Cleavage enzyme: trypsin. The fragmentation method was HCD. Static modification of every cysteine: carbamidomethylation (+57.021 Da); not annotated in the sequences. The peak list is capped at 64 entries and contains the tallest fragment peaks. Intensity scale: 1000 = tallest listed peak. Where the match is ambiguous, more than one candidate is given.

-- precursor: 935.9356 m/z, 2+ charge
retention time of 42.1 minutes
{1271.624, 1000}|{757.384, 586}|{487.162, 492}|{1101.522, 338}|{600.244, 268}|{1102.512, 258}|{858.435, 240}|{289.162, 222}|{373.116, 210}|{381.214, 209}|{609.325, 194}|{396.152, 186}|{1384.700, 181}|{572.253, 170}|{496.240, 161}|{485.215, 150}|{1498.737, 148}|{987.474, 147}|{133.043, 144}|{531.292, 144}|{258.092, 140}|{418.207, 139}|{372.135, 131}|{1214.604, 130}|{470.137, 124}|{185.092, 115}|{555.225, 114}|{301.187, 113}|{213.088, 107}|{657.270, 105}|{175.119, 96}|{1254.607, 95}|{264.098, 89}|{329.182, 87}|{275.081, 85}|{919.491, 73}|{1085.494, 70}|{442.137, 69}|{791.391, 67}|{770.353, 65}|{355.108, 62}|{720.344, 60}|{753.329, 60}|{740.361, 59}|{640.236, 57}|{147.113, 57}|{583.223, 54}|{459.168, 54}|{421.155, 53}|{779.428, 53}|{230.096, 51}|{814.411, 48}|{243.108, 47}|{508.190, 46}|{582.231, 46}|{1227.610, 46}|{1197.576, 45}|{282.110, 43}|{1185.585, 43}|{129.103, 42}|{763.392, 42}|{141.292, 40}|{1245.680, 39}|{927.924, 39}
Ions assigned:
175.119: y1
289.162: y2
418.207: y3
531.292: y4
757.384: y6
858.435: y7
987.474: y8
1101.522: y9
1214.604: y10
1271.624: y11
1384.700: y12
1498.737: y13
213.088: b2
373.116: b3
487.162: b4
600.244: b5
657.270: b6
770.353: b7
740.361: y6-17
1197.576: y10-17
1254.607: y11-17
355.108: b3-18
470.137: b4-17
582.231: b5-18
583.223: b5-17
640.236: b6-17
753.329: b7-17
185.092: a2
459.168: a4
572.253: a5
230.096: internal PC-28
258.092: internal PC
275.081: internal CN
372.135: internal PCN
485.215: internal PCNI
133.043: immonium C(cam)
Match: DPCNIGLNETPEIENR (high)
Calculated monoisotopic mass: 1869.8527 Da
Share of listed intensity explained: 72%
Neutral mass: 1869.857 Da
Peptide ends: one end was not made by the enzyme
Order not shown by the fragments: D1-P2, P11-E12